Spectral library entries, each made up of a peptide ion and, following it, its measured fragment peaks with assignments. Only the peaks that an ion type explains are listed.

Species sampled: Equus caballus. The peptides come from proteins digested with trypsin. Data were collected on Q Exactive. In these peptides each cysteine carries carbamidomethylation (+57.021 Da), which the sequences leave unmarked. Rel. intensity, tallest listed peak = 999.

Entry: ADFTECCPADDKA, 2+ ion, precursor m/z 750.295
120.081 999 F immonium
133.043 104 C(cam) immonium
159.077 58 a2
169.098 28 int. PA
187.072 84 b2
203.103 30 int. TE-CO
213.087 63 int. TE-H2O
218.151 74 y2
221.129 48 int. FT-CO
231.098 48 int. TE
231.113 86 int. FT-H2O
244.130 43 int. DK
249.124 65 int. FT
284.125 65 int. PAD
290.081 32 int. EC
321.069 56 int. CC
329.128 45 int. CPA
333.177 73 y3
334.140 42 b3
359.157 19 int. DDK
399.151 146 int. PADD
417.177 53 b4-H2O
448.204 51 y4
527.248 98 int. PADDK
598.282 32 y6-H2O
616.295 229 y6
776.325 47 y7
936.356 69 y8
1065.403 57 y9
1166.446 41 y10
Probability: 99%